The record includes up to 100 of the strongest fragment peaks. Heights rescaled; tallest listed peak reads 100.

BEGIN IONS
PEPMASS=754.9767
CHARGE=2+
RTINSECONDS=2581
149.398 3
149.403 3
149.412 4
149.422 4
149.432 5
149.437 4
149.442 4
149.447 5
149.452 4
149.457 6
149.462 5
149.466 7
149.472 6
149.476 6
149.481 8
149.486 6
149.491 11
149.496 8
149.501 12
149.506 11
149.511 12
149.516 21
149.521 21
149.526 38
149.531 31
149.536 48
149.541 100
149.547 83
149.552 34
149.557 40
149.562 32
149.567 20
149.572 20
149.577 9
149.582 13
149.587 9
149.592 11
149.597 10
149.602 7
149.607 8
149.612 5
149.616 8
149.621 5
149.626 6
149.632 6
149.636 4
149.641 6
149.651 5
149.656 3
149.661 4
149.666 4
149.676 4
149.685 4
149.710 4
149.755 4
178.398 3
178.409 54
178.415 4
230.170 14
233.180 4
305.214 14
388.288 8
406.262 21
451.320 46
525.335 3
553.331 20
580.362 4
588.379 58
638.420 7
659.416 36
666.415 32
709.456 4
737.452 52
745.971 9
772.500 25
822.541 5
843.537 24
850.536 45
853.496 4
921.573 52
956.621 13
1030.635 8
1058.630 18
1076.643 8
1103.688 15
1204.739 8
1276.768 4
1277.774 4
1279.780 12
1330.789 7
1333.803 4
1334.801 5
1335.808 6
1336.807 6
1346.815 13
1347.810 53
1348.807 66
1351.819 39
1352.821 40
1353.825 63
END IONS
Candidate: [TMTpro]-TFLALAHK[TMTpro]
Confidence in the match: firm
Monoisotopic mass: 1507.9372 Da; Precursor mass error: +1.1 ppm; Bonds covered: 7 of 7; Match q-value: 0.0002; Protein match: Ubiquinone biosynthesis O-methyltransferase, mitochondrial (COQ3, Q9NZJ6); Position in protein: 99-106; Organism: Homo sapiens; Observed mass: 1507.939 Da
Assigned peaks:
305.214  intact tag
406.262  b1
451.320  y1
525.335  a2
553.331  b2
588.379  y2
638.420  a3
659.416  y3
666.415  b3
709.456  a4
737.452  b4
745.971  precursor-H2O 2+
772.500  y4
822.541  a5
843.537  y5
850.536  b5
921.573  b6
956.621  y6
1030.635  a7
1058.630  b7
1103.688  y7

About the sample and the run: Sample: Homo sapiens. HCT116 NP-40 lysates treated 30 min with 1 mM metabolite or water, heated 48-58 °C, soluble fraction pooled, SP3 trypsin/LysC digestion, TMTpro labelling, basic RP fractionation (12 fractions), nanoLC-MS/MS on Orbitrap Fusion Lumos, HCD MS2. The sample: strain: HCT116; material: cell lysate; extract: soluble fraction after 48-58 °C heat gradient; multiplexed treatments: water control, O-acetyl-ADP-ribose, ADP-ribose, nicotinamide, NAD, AMP (1 mM each). Enzyme used for proteolysis: trypsin. Precursors were fragmented using HCD; instrument: Orbitrap Fusion Lumos.